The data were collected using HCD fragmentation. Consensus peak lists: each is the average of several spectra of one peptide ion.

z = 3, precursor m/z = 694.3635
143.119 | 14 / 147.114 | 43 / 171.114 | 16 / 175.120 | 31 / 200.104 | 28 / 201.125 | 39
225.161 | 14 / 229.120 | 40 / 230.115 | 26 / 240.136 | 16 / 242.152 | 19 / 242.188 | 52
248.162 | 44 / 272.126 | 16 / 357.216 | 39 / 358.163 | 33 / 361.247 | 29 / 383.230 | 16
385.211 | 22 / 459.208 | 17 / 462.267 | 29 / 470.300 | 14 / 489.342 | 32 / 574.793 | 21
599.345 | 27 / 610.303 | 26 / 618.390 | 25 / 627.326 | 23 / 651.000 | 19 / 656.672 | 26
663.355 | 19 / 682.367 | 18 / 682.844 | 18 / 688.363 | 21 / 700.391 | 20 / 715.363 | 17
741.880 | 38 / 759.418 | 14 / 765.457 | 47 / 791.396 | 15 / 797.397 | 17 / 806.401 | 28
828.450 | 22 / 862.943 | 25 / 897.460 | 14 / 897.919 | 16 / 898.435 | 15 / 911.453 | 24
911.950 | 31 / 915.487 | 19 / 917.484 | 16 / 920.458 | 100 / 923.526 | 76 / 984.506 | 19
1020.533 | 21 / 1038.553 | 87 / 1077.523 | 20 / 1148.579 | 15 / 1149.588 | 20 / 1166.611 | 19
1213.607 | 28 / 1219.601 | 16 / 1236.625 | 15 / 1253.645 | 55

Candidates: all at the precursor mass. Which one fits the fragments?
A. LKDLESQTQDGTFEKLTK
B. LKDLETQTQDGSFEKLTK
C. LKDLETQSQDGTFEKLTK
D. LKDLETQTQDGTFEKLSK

LKDLETQSQDGTFEKLTK, listed as C.

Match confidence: almost certain, 99%
Peaks accounted for:
147.114,y1
201.125,int. DL-CO
225.161,b2-NH3
229.120,int. DL
230.115,int. TQ
242.188,b2
248.162,y2
357.216,b3
358.163,int. DLE
361.247,y3
383.230,y6++
459.208,int. DLET
462.267,y8++
470.300,b4
489.342,y4
599.345,b5
618.390,y5
627.326,y11++
656.672,y17+++
682.844,y12-NH3++
688.363,precursor-H2O+++
700.391,b6
741.880,y13++
765.457,y6
797.397,y14-H2O++
806.401,y14++
828.450,b7
862.943,y15++
911.453,y16-H2O++
911.950,y16-NH3++
915.487,b8
920.458,y16++
923.526,y8
984.506,y17++
1038.553,y9
1149.588,y10-NH3
1166.611,y10
1236.625,y11-NH3
1253.645,y11